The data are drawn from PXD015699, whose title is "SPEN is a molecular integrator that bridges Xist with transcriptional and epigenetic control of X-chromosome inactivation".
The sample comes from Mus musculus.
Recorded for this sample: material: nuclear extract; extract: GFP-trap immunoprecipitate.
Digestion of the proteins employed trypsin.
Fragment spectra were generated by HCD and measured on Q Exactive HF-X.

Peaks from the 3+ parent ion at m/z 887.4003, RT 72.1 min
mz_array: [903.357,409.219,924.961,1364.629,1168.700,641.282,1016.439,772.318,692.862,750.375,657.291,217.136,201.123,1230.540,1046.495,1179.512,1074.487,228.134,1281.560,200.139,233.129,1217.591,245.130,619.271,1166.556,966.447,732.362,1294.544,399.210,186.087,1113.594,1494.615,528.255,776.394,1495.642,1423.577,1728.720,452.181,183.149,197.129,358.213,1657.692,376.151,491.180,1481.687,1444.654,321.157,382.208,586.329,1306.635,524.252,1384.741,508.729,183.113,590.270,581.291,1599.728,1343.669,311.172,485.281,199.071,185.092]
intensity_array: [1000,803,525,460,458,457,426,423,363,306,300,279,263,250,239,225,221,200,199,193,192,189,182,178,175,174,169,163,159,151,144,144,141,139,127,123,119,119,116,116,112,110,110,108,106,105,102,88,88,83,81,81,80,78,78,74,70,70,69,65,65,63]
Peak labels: 183.113 b2-H2O, 201.123 b2, 376.151 internal-PYD, 399.210 y3, 452.181 y7++, 491.180 internal-PYDD, 508.729 y8++, 528.255 y4, 590.270 y9++, 619.271 internal-PYDDK, 657.291 y5, 732.362 internal-PYDDKL, 772.318 y6, 903.357 y7, 1016.439 y8, 1166.556 b10, 1179.512 y9, 1230.540 y20++, 1294.544 y10, 1423.577 y11, 1481.687 b13, 1494.615 y12, 1657.692 y13, 1728.720 y14
Best hit: SLPYDDKLAYAEDYIMDEEHSR, probability 0.99
Mods: none
Explained intensity: 40%
Bonds covered: 13 of 21
Residues whose order the peaks leave open: S1-L2, P3-L8, H20-R22